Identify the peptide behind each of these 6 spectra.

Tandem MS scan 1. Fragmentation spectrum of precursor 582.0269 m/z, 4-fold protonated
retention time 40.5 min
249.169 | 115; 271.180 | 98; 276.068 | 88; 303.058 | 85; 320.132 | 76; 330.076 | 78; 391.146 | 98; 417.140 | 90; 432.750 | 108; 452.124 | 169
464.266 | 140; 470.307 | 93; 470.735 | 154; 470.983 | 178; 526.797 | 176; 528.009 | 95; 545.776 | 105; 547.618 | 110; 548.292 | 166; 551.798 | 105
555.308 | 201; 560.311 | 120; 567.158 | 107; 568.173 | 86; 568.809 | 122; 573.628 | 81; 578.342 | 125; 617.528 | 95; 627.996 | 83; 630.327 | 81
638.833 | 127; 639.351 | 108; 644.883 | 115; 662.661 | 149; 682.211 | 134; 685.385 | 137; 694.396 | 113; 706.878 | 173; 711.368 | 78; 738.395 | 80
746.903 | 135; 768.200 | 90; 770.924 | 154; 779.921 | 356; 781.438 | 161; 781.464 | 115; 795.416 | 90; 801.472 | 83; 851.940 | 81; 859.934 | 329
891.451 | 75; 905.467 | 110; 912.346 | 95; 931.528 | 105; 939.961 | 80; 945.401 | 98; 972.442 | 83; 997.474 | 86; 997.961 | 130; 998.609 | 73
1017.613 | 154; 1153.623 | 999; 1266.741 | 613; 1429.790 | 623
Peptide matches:
1. AFLDC[Carbamidomethyl]C[Carbamidomethyl]EYITQLRQQHSR (strong, 90%)
Modified residues: carbamidomethylation on C5 and carbamidomethylation on C6
Calculated monoisotopic mass: 2324.0790 Da
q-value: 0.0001
Assignments: 526.797 -> y8++; 1429.790 -> y11 +YIT; 779.921 -> y12++ +E; 859.934 -> y13++ +C[Carbamidomethyl]; 573.628 -> y13+++; 939.961 -> y14++ +C[Carbamidomethyl]; 997.474 -> y15++ +D; 568.809 -> y9-NH3++; 706.878 -> y11-NH3++

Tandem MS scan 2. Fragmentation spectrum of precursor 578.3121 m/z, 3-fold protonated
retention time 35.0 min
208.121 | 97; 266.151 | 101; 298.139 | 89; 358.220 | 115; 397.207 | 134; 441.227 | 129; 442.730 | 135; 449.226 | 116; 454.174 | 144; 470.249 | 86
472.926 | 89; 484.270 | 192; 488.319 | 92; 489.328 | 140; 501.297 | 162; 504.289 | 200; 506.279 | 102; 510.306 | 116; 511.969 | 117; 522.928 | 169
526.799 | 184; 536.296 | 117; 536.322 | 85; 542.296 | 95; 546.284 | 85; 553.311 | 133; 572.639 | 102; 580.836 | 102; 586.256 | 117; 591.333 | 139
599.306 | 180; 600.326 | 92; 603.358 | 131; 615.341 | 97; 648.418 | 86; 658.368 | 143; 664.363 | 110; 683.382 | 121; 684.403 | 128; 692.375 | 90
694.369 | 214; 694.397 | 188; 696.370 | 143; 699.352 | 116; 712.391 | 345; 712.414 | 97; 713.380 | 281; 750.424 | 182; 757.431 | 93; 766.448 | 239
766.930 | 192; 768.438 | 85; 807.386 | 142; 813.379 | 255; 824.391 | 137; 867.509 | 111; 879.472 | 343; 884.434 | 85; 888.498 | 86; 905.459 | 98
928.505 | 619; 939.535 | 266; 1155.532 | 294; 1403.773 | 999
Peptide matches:
1. SNKPAEVKEFDISLR (strong, 90%)
Modified residues: none
Calculated monoisotopic mass: 1731.9155 Da
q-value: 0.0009
Assignments: 488.319 -> y4; 603.358 -> y5 +D; 750.424 -> y6 +F; 879.472 -> y7 +E; 504.289 -> y8++ +K; 1403.773 -> y12; 766.448 -> y13++ +K; 358.220 -> y3-NH3; 757.431 -> y13-H2O++; 572.639 -> precursor-NH3+++

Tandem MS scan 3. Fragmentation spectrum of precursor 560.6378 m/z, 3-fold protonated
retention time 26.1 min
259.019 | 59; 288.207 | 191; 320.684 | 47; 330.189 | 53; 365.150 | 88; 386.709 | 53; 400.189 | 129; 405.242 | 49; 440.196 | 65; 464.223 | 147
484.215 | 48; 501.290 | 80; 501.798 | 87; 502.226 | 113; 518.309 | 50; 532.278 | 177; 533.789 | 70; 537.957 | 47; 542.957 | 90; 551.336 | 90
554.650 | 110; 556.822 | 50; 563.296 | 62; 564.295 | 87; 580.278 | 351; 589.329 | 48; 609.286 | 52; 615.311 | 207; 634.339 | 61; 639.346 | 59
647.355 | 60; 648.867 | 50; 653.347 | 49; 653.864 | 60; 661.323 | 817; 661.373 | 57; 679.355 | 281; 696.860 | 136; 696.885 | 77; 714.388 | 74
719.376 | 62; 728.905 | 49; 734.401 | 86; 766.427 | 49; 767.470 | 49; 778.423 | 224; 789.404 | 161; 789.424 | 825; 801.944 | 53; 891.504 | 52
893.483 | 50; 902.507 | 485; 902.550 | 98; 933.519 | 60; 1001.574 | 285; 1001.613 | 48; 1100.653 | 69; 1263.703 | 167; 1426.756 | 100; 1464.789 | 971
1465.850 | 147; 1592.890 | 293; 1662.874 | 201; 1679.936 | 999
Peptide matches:
1. SKSNYVVLKEEDIR (very strong, 99%)
Modified residues: none
Calculated monoisotopic mass: 1678.8890 Da
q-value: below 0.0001
Assignments: 288.207 -> y2 +IR; 532.278 -> y4 +ED; 661.323 -> y5 +E; 789.424 -> y6 +K; 902.507 -> y7 +L; 1001.574 -> y8 +V; 501.290 -> y8++; 1100.653 -> y9 +V; 1263.703 -> y10 +Y; 1464.789 -> y12 +SN; 1592.890 -> y13 +K; 580.278 -> b5; 679.355 -> b6 +V; 778.423 -> b7 +V; 891.504 -> b8 +L; 639.346 -> b11++ +KEE; 696.860 -> b12++ +D; 400.189 -> b4-NH3; 501.798 -> b9-NH3++; 365.150 -> int. SNY; 464.223 -> int. SNYV

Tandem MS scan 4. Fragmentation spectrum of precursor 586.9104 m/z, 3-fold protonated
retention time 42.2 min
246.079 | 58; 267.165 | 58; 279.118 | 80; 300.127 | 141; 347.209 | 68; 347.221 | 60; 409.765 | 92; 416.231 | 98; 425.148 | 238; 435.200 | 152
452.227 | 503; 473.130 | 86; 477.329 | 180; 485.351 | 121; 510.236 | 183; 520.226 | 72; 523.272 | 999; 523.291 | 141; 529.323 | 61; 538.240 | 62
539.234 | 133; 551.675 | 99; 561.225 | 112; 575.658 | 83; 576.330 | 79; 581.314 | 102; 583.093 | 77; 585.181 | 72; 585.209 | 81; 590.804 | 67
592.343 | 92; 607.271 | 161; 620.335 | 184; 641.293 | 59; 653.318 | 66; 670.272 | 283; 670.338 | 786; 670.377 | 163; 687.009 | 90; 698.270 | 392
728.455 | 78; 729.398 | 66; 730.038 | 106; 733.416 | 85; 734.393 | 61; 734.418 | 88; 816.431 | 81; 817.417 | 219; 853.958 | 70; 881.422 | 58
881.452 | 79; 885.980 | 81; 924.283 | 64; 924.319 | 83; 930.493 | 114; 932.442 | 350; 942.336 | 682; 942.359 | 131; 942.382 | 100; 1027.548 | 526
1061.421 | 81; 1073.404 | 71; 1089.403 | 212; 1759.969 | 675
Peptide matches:
1. GHDDLC[Carbamidomethyl]EDFFAYNR (strong, 90%)
Modified residues: carbamidomethylation on C6
Calculated monoisotopic mass: 1757.7104 Da
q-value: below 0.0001
Assignments: 452.227 -> y3 +YNR; 523.272 -> y4 +A; 670.338 -> y5 +F; 817.417 -> y6 +F; 932.442 -> y7 +D; 425.148 -> b4; 538.240 -> b5 +L; 698.270 -> b6 +C[Carbamidomethyl]; 942.336 -> b8 +ED; 1089.403 -> b9 +F; 435.200 -> y3-NH3; 653.318 -> y5-NH3; 520.226 -> b5-H2O; 924.319 -> b8-H2O; 510.236 -> a5; 670.272 -> a6

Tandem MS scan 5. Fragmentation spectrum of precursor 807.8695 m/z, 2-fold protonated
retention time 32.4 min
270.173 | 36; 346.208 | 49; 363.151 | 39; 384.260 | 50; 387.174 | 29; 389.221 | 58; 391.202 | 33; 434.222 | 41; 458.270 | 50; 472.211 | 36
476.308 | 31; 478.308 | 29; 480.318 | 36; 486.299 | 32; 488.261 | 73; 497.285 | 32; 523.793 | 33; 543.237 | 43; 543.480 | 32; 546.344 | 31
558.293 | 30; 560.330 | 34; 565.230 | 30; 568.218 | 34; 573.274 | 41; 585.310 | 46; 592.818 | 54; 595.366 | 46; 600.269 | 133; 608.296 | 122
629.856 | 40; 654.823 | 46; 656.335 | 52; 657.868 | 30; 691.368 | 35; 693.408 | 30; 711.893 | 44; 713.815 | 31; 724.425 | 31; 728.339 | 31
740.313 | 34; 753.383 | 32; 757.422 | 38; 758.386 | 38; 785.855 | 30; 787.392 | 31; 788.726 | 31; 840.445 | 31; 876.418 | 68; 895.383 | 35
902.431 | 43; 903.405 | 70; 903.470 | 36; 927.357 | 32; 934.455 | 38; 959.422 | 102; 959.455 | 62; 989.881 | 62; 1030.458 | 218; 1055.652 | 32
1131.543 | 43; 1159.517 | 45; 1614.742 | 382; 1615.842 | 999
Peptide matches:
1. ILDDQAGYMSSC[Carbamidomethyl]VR (strong, 90%)
Modified residues: carbamidomethylation on C12
Calculated monoisotopic mass: 1613.7178 Da
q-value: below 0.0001
Assignments: 434.222 -> y3 +C[Carbamidomethyl]VR; 608.296 -> y5 +SS; 959.422 -> y8 +GYM; 1030.458 -> y9 +A; 656.335 -> b6; 876.418 -> b8 +GY; 1614.742 -> precursor

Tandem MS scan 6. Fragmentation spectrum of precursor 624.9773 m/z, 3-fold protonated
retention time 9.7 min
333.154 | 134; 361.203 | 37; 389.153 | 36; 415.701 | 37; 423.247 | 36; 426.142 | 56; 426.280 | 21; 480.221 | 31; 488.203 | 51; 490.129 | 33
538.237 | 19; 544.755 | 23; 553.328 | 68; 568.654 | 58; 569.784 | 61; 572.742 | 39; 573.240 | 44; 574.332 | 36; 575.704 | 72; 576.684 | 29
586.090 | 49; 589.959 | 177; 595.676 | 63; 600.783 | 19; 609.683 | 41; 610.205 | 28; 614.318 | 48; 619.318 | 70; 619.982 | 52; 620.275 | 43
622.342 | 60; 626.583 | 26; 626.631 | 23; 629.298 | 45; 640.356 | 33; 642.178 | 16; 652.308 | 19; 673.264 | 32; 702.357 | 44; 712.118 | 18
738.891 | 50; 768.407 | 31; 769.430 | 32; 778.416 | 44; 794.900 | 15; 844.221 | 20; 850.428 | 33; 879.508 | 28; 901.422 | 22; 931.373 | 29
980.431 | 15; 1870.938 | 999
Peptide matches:
1. QRC[Carbamidomethyl]QKEFQQSQHLR (strong, 90%)
Modified residues: carbamidomethylation on C3
Calculated monoisotopic mass: 1871.9173 Da
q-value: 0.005
Assignments: 553.328 -> y4; 640.356 -> y5 +S; 768.407 -> y6 +Q; 794.900 -> y12++; 415.701 -> b6++; 622.342 -> y5-H2O; 480.221 -> b7-H2O++; 544.755 -> b8-NH3++; 652.308 -> b10-NH3++

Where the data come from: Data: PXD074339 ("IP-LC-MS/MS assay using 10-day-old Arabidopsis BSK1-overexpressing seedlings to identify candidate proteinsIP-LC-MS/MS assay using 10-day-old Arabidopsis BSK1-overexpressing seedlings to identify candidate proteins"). Organism: Arabidopsis thaliana. Sample conditions: material: seedlings; time: 10 days; extract: anti-GFP immunoprecipitation. Digestion: trypsin. The spectra come from timsTOF Pro, and fragmentation was by CID.